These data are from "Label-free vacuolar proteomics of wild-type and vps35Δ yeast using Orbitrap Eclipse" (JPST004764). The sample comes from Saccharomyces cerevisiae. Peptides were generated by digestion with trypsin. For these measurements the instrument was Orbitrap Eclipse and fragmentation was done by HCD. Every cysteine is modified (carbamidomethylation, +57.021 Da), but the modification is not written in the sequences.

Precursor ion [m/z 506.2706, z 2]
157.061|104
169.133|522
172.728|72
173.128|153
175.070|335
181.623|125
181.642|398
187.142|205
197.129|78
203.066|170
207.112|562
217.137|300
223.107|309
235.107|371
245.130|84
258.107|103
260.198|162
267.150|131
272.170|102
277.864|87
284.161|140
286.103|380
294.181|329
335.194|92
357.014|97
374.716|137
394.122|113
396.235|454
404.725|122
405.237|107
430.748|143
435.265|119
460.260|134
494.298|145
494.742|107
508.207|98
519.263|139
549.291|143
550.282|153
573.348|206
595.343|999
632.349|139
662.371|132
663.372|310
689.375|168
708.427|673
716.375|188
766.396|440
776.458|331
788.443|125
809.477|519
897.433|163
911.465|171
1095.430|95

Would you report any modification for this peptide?
None to report.

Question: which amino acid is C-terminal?
K, that is, lysine.

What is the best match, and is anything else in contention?
DSTLTSIFK, 0.99

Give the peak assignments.
294.181 (y2); 494.298 (y4); 595.343 (y5); 708.427 (y6); 809.477 (y7); 405.237 (y7++); 203.066 (b2); 396.235 (y7-H2O++); 286.103 (b3-H2O); 175.070 (a2)

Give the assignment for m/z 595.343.
What appears at m/z 595.343 is y5, namely the last 5 residues (TSIFK), charge 1+.

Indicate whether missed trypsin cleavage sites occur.
Missed cleavages: none.

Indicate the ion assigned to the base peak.
Ion y5 is the peak at m/z 595.343: the last 5 residues (TSIFK), charge 1+.

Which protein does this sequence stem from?
Endonuclease NBR9 (NBR9, Q08954), residues 222 to 230.